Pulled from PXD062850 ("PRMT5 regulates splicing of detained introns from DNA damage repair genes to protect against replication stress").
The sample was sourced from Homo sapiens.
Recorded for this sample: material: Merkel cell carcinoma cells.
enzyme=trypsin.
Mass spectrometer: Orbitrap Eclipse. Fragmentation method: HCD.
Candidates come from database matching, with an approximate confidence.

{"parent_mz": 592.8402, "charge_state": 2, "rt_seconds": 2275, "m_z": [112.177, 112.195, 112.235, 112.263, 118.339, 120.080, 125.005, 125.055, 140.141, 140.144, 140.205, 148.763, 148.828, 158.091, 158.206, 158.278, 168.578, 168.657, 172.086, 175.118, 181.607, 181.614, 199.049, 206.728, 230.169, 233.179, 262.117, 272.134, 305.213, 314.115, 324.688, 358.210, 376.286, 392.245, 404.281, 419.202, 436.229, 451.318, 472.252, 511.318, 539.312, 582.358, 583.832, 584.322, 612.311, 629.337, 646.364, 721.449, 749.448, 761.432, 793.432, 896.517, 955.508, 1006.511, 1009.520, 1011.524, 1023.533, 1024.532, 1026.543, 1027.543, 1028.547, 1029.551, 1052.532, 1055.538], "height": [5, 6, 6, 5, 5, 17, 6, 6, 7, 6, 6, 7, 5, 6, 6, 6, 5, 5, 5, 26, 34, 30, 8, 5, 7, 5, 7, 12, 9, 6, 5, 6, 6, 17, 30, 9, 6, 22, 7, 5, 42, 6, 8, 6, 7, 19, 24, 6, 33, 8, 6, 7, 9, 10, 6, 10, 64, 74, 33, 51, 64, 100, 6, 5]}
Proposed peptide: (+304.21)-SFPLFNR
Estimated probability: 0.95
Runners-up: none found
Calculated monoisotopic mass: 1183.6674 Da
Mass error: -1.3 ppm
Matched intensity: 27%
Bonds covered: 5 of 6
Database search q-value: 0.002
From protein: Choline transporter-like protein 3 (SLC44A3, Q8N4M1)
Location: 172-178
Taxon: Homo sapiens
Observed mass: 1183.666 Da
Residues the ladder does not order: P3-L4
Peak labels: y1 175.118 | y3 436.229 | y5 646.364 | y6 793.432 | b1 392.245 | b2 539.312 | b4 749.448 | b5 896.517 | y1-NH3 158.091 | y2-NH3 272.134 | y3-NH3 419.202 | y5-NH3 629.337 | a2 511.318 | a4 721.449 | precursor-H2O++ 583.832 | precursor-NH3++ 584.322 | internal FPL 358.210 | internal PLFN 472.252 | immonium F 120.080 | tag ion 305.213